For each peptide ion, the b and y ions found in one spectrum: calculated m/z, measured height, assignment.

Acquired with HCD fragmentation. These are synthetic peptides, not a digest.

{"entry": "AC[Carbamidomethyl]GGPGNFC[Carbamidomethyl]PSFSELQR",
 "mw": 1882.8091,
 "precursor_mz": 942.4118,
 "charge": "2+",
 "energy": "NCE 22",
 "msms": [[175.119, 120, "y1"], [232.075, 40, "b2"], [303.178, 113, "y2"], [346.118, 46, "b4"], [416.262, 107, "y3"], [500.192, 50, "b6"], [545.304, 66, "y4"], [614.235, 126, "b7"], [632.336, 218, "y5"], [761.304, 260, "b8"], [769.856, 638, "y13(2+)"], [779.405, 75, "y6"], [798.367, 259, "y14(2+)"], [826.878, 634, "y15(2+)"], [866.437, 51, "y7"], [906.893, 95, "y16(2+)"], [921.334, 313, "b9"], [963.489, 1000, "y8"], [1105.419, 29, "b11"], [1123.520, 556, "y9"], [1252.487, 60, "b12"], [1270.589, 247, "y10"], [1339.519, 13, "b13"], [1384.631, 62, "y11"], [1441.653, 22, "y12"], [1468.562, 27, "b14"], [1538.706, 46, "y13"], [1581.646, 45, "b15"], [1595.727, 13, "y14"], [1652.749, 41, "y15"], [1709.705, 36, "b16"]]}

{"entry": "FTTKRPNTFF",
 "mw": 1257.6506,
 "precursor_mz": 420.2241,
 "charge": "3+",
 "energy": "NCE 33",
 "msms": [[166.086, 1000, "y1"], [249.123, 164, "b2"], [313.155, 61, "y2"], [423.235, 97, "b7(2+)"], [473.759, 104, "b8(2+)"], [547.293, 26, "b9(2+)"], [634.367, 53, "b5"], [845.463, 251, "b7"], [946.510, 156, "b8"]]}

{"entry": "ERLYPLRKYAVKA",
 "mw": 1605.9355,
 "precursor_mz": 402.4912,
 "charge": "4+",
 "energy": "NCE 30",
 "msms": [[159.113, 28, "y3(2+)"], [218.150, 333, "y2"], [276.163, 25, "y5(2+)"], [286.151, 581, "b2"], [317.218, 70, "y3"], [349.222, 200, "y9(3+)"], [388.255, 67, "y4"], [399.235, 879, "b3"], [403.577, 22, "y10(3+)"], [418.261, 37, "y7(2+)"], [474.803, 179, "y8(2+)"], [506.637, 33, "b12(3+)"], [523.329, 1000, "y9(2+)"], [528.819, 96, "b8(2+)"], [562.298, 308, "b4"], [645.870, 36, "b10(2+)"], [695.404, 52, "b11(2+)"]]}

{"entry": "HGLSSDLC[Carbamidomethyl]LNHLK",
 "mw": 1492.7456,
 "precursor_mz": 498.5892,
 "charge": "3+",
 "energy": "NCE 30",
 "msms": [[147.113, 102, "y1"], [195.088, 116, "b2"], [256.153, 4, "y4(2+)"], [260.197, 78, "y2"], [299.135, 9, "b6(2+)"], [308.172, 81, "b3"], [312.695, 47, "y5(2+)"], [355.677, 24, "b7(2+)"], [392.710, 145, "y6(2+)"], [395.204, 68, "b4"], [397.256, 106, "y3"], [449.252, 120, "y7(2+)"], [482.236, 61, "b5"], [506.766, 7, "y8(2+)"], [511.299, 226, "y4"], [550.282, 8, "y9(2+)"], [593.798, 33, "y10(2+)"], [597.263, 1000, "b6"], [617.785, 89, "b11(2+)"], [624.383, 404, "y5"], [650.340, 7, "y11(2+)"], [674.327, 31, "b12(2+)"], [678.851, 45, "y12(2+)"], [710.347, 337, "b7"], [784.413, 489, "y6"], [870.377, 98, "b8"], [897.497, 60, "y7"], [983.461, 7, "b9"], [1012.524, 24, "y8"], [1097.504, 66, "b10"], [1099.556, 15, "y9"], [1186.589, 26, "y10"]]}

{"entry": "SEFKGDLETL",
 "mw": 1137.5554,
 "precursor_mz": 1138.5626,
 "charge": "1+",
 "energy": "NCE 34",
 "msms": [[217.082, 930, "b2"], [364.150, 313, "b3"], [492.245, 113, "b4"], [549.267, 448, "b5"], [664.294, 1000, "b6"], [775.420, 400, "y7"], [777.378, 358, "b7"], [906.420, 272, "b8"], [922.488, 223, "y8"], [1007.468, 94, "b9"]]}

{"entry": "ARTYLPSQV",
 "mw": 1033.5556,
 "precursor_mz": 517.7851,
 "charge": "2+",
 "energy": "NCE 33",
 "msms": [[118.086, 51, "y1"], [246.145, 52, "y2"], [246.632, 3, "b4(2+)"], [303.174, 18, "b5(2+)"], [329.193, 16, "b3"], [333.177, 27, "y3"], [351.700, 36, "b6(2+)"], [430.230, 91, "y4"], [459.246, 2, "b8(2+)"], [492.257, 177, "b4"], [543.314, 5, "y5"], [605.341, 1000, "b5"], [702.393, 10, "b6"], [789.425, 142, "b7"], [917.484, 77, "b8"]]}

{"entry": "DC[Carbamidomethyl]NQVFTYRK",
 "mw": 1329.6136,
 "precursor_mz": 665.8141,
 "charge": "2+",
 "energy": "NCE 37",
 "msms": [[147.113, 157, "y1"], [276.065, 597, "b2"], [303.214, 97, "y2"], [357.700, 18, "y5(2+)"], [390.108, 181, "b3"], [407.235, 16, "y6(2+)"], [466.277, 144, "y3"], [518.166, 170, "b4"], [567.325, 339, "y4"], [617.235, 35, "b5"], [714.393, 1000, "y5"], [813.462, 593, "y6"], [941.520, 245, "y7"], [1055.563, 240, "y8"]]}

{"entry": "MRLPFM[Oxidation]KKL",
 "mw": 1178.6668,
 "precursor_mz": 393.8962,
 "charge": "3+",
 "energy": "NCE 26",
 "msms": [[132.102, 112, "y1"], [201.120, 86, "b3(2+)"], [249.646, 162, "b4(2+)"], [260.197, 201, "y2"], [268.167, 40, "y4(2+)"], [288.149, 190, "b2"], [323.181, 24, "b5(2+)"], [388.292, 176, "y3"], [390.228, 73, "y6(2+)"], [396.698, 26, "b6(2+)"], [401.233, 1000, "b3"], [446.770, 23, "y7(2+)"], [498.286, 24, "b4"], [535.327, 267, "y4"], [645.354, 219, "b5"], [682.396, 98, "y5"], [779.448, 24, "y6"], [792.390, 63, "b6"], [920.484, 61, "b7"]]}

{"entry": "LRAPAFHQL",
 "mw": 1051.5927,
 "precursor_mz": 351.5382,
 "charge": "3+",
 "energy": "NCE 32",
 "msms": [[132.102, 56, "y1"], [135.600, 9, "b2(2+)"], [171.118, 53, "b3(2+)"], [219.645, 23, "b4(2+)"], [260.160, 59, "y2"], [270.192, 497, "b2"], [341.230, 1000, "b3"], [397.219, 152, "y3"], [397.227, 152, "b7(2+)"], [470.262, 10, "y8(2+)"], [509.319, 108, "b5"], [544.288, 64, "y4"], [615.325, 28, "y5"], [656.388, 218, "b6"], [793.447, 24, "b7"]]}

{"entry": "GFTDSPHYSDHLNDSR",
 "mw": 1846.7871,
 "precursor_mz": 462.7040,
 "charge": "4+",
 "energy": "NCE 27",
 "msms": [[175.119, 32, "y1"], [205.097, 207, "b2"], [262.151, 778, "y2"], [302.656, 54, "y5(2+)"], [306.145, 28, "b3"], [371.186, 130, "y6(2+)"], [377.178, 69, "y3"], [415.187, 269, "y10(3+)"], [428.699, 34, "y7(2+)"], [447.537, 468, "y11(3+)"], [453.198, 13, "b12(3+)"], [472.215, 115, "y8(2+)"], [476.548, 351, "y12(3+)"], [491.213, 464, "b13(3+)"], [491.221, 464, "y4"], [514.890, 229, "y13(3+)"], [548.573, 1000, "y14(3+)"], [553.747, 306, "y9(2+)"], [604.305, 252, "y5"], [622.276, 398, "y10(2+)"], [670.803, 380, "y11(2+)"], [714.319, 219, "y12(2+)"], [741.364, 39, "y6"], [771.832, 141, "y13(2+)"], [856.391, 13, "y7"], [943.423, 67, "y8"], [1106.486, 78, "y9"]]}